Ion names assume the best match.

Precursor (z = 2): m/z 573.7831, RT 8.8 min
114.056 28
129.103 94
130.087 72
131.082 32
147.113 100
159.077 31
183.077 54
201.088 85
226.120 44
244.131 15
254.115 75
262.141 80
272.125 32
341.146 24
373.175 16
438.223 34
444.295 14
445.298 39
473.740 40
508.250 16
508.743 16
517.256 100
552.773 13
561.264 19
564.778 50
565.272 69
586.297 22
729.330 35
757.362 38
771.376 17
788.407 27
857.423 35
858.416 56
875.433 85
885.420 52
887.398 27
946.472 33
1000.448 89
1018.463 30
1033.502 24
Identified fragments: 147.113 is y(1) | 262.141 is y(2) | 561.264 is y(5) | 788.407 is y(7) | 875.433 is y(8) | 438.223 is y(8)^2 | 946.472 is y(9) | 473.740 is y(9)^2 | 1033.502 is y(10) | 517.256 is y(10)^2 | 114.056 is b(1) | 201.088 is b(2) | 272.125 is b(3) | 586.297 is b(6) | 757.362 is b(8) | 885.420 is b(9) | 1000.448 is b(10) | 129.103 is y(1)-H2O | 130.087 is y(1)-NH3 | 373.175 is y(3)-NH3 | 771.376 is y(7)-NH3 | 857.423 is y(8)-H2O | 858.416 is y(8)-NH3 | 508.250 is y(10)-H2O^2 | 508.743 is y(10)-NH3^2 | 183.077 is b(2)-H2O | 254.115 is b(3)-H2O | 341.146 is b(4)-H2O | 244.131 is a(3) | 564.778 is p-H2O^2 | 565.272 is p-NH3^2 | 131.082 is internal SA-CO | 159.077 is internal SA
Shortlist:
1. [Acetyl]-ASASARGNQDK: 99%
Mods: acetylation on the N-terminus
Calculated monoisotopic mass: 1145.5425 Da
Precursor error: +8.0 ppm
Share of listed intensity explained: 89%
Bond coverage: 8 of 10
Protein: OCIA domain-containing protein 2 (OCIAD2, Q56VL3)
Precursor neutral mass: 1145.552 Da

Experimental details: Sample source (organism): Homo sapiens. The sample: method: Q Exactive, LC-MS/MS. Digestion enzyme: trypsin. Note that fragmentation was by HCD.